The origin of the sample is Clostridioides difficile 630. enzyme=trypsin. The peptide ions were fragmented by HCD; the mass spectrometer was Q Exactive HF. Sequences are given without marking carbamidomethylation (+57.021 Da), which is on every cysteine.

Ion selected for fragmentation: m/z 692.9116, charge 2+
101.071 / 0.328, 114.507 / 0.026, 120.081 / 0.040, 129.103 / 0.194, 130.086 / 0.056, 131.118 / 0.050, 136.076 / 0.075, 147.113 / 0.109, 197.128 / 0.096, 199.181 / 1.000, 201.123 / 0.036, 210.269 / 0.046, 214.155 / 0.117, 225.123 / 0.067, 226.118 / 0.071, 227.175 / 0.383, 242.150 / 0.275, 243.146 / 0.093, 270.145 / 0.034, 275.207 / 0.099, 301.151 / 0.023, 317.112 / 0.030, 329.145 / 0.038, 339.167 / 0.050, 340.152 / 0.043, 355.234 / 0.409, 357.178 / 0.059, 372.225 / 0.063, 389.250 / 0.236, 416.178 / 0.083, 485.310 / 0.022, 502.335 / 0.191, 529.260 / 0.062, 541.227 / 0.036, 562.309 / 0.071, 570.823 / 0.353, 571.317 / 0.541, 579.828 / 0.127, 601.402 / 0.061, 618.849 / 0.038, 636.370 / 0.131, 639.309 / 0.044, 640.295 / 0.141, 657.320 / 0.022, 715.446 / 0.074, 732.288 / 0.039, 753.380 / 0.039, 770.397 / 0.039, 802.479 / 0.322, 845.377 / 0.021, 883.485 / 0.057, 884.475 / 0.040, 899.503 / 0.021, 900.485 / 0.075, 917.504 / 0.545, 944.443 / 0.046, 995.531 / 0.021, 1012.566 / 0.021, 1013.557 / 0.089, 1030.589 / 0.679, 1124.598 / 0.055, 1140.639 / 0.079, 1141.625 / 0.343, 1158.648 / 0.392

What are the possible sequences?
IIQLDSNVINKK - almost certain

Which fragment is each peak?
* 147.113 = y1
* 275.207 = y2
* 389.250 = y3
* 502.335 = y4
* 601.402 = y5
* 715.446 = y6
* 802.479 = y7
* 917.504 = y8
* 1030.589 = y9
* 1158.648 = y10
* 579.828 = y10²⁺
* 636.370 = y11²⁺
* 227.175 = b2
* 355.234 = b3
* 883.485 = b8
* 129.103 = y1-H2O
* 130.086 = y1-NH3
* 372.225 = y3-NH3
* 485.310 = y4-NH3
* 900.485 = y8-NH3
* 1013.557 = y9-NH3
* 1140.639 = y10-H2O
* 1141.625 = y10-NH3
* 570.823 = y10-H2O²⁺
* 571.317 = y10-NH3²⁺
* 199.181 = a2
* 214.155 = int IQ-CO
* 242.150 = int IQ
* 243.146 = int NK
* 301.151 = int SNV
* 317.112 = int DSN
* 357.178 = int QLD
* 416.178 = int DSNV
* 101.071 = Q immonium

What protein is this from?
4Fe-4S ferredoxin, iron-sulfur binding domain protein, delta subunit (CD630_01150, Q18CK1), residues 27 to 38.

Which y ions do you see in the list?
y1, y2, y3, y4, y5, y6, y7, y8, y9, y10 and y11.

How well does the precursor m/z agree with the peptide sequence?
Compared with the calculated m/z (692.9116), the error amounts to +0.1 ppm.

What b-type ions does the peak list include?
b2, b3 and b8.